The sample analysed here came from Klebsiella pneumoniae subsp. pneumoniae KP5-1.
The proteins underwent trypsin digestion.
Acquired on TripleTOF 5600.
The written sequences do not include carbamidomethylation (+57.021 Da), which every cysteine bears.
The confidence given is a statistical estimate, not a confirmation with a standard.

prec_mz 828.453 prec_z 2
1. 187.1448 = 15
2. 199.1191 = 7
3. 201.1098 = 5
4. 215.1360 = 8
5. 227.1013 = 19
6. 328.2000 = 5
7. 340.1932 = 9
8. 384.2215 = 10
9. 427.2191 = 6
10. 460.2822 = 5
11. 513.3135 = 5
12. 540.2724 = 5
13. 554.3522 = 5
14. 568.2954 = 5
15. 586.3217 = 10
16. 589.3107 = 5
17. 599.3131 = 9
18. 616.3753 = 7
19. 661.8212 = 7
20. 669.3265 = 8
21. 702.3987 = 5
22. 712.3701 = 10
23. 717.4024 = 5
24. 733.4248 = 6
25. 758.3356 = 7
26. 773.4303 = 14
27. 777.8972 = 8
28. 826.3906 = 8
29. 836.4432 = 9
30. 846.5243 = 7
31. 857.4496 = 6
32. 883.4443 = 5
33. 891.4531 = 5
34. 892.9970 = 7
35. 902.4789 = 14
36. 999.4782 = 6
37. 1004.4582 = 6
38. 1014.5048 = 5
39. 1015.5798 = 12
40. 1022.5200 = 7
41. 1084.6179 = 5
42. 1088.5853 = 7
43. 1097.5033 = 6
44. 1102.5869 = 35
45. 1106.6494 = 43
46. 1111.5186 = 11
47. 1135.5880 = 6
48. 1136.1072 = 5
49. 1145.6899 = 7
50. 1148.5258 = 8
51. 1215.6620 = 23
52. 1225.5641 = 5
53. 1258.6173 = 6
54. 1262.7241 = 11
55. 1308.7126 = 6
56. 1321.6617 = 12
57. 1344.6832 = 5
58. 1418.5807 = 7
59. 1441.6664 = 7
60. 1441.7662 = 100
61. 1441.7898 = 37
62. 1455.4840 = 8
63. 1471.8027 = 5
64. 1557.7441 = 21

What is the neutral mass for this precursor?
1654.891 Da, found by subtracting 1.00728 from the m/z and multiplying the difference by 2.

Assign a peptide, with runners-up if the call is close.
  TLPELSLEALEDVVK [99%]

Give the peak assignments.
187.1448 = a2 | 215.1360 = b2 | 427.2191 = int. PELS | 460.2822 = y4 | 589.3107 = y5 | 599.3131 = y11-H2O(2+) | 702.3987 = y6 | 712.3701 = y13-H2O(2+) | 773.4303 = y7 | 777.8972 = y14(2+) | 883.4443 = b8 | 902.4789 = y8 | 1015.5798 = y9 | 1084.6179 = y10-H2O | 1102.5869 = y10 | 1215.6620 = y11 | 1344.6832 = y12 | 1441.7898 = y13

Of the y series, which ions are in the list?
y4, y5, y6, y7, y8, y9, y10, y11, y12, y13 and y14.

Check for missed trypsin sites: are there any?
No, none.

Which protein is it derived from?
Galactose-1-phosphate uridylyltransferase (galT, A0AAW8A5H6), residues 118 to 132; number of other genes with the same peptide: 2.

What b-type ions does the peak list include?
b2 and b8.